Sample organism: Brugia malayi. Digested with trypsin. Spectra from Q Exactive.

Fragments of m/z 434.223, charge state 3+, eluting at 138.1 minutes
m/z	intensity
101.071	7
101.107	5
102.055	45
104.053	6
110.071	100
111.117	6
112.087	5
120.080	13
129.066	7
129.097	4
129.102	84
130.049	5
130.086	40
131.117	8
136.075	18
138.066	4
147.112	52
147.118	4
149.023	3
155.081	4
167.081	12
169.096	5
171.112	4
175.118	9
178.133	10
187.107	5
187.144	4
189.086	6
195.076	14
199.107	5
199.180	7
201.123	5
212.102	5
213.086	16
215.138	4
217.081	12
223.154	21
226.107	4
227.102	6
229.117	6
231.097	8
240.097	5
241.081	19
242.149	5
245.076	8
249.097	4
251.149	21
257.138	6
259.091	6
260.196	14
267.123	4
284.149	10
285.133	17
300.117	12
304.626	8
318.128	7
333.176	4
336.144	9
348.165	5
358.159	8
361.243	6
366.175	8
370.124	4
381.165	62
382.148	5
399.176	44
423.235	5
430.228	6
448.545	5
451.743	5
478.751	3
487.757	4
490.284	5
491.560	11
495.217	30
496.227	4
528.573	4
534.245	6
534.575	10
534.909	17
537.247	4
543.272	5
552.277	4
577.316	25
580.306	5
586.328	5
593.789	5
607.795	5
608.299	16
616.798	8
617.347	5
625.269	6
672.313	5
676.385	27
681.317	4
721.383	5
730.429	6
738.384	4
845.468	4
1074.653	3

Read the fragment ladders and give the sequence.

Precursor neutral mass is 1299.647 Da (m/z 434.223, charge state 3+).

Series: y; read from: C-terminus; start: water plus a proton (19.018):
y1 147.112: +128.094 = K
y2 260.196: +113.084 = L/I
y3 361.243: +101.047 = T
y4 490.284: +129.041 = E
y5 577.316: +87.032 = S
y6 676.385: +99.069 = V
Last y ion to whole peptide (MH+): 624.27 = a gap of unknown composition

b ladder as read from the N-terminus, with a proton (1.007) as the base:
b2 285.133: +284.126 = maybe F + H; order not shown
b3 399.176: +114.043 = N
b4 496.227: +97.051 = P
b5 625.269: +129.042 = E

So far the sequence reads [284.126]NPEVSETLK, with masses in place of the unread parts. L is written for L/I.

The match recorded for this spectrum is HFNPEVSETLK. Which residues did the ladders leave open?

284.126 = HF (calculated 284.127)
The whole peptide comes to 1299.646 Da, against 1299.647 measured.

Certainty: high
Fragment matches:
147.112 → y1
260.196 → y2
361.243 → y3
490.284 → y4
577.316 → y5
676.385 → y6
451.743 → y8(2+)
285.133 → b2
399.176 → b3
496.227 → b4
625.269 → b5
129.102 → y1-H2O
130.086 → y1-NH3
267.123 → b2-H2O
381.165 → b3-H2O
382.148 → b3-NH3
304.626 → b5-NH3(2+)
257.138 → a2
300.117 → int. SET-H2O
318.128 → int. SET
101.107 → K immonium
102.055 → E immonium
110.071 → H immonium
120.080 → F immonium